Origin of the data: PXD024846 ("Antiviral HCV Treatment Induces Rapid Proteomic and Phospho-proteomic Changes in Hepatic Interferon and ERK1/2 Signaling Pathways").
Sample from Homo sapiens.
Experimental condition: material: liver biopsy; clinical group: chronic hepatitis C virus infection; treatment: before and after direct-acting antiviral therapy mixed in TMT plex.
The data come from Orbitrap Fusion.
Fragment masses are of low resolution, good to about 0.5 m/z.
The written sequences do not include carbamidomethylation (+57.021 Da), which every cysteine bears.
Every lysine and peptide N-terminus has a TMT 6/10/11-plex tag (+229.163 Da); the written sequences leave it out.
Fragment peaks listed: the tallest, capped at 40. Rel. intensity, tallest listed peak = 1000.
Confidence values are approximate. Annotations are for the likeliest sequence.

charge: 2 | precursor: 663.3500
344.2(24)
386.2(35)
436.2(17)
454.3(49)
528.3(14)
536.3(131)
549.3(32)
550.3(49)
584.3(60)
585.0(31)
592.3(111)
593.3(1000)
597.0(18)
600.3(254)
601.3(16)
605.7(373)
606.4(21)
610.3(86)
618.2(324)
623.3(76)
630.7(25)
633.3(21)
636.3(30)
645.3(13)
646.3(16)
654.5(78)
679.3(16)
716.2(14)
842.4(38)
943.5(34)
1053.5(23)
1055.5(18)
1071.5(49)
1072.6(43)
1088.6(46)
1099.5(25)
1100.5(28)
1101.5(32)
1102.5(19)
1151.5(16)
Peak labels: 610.3 (y5+), 386.2 (b1+ +R), 549.3 (b2+ +Y), 716.2 (b3+ +S(ph)), 1151.5 (b7+), 592.3 (y5-H2O+), 593.3 (y5-NH3+), 679.3 (y6-H3PO4+), 842.4 (y7-H3PO4+), 618.2 (b3-H3PO4+), 1053.5 (b7-H3PO4+), 654.5 (prec-H2O++)
Hits:
1) RYS(ph)PPIQR - secure
Modified residues: phosphorylation on S3
Chemical formula: C53[13C]4H94N16[15N]O17P
Monoisotopic mass: 1324.6856 Da
Precursor error: -0.1 ppm
Bonds covered: 4 of 7
Protein's organism: Homo sapiens
Neutral mass: 1324.685 Da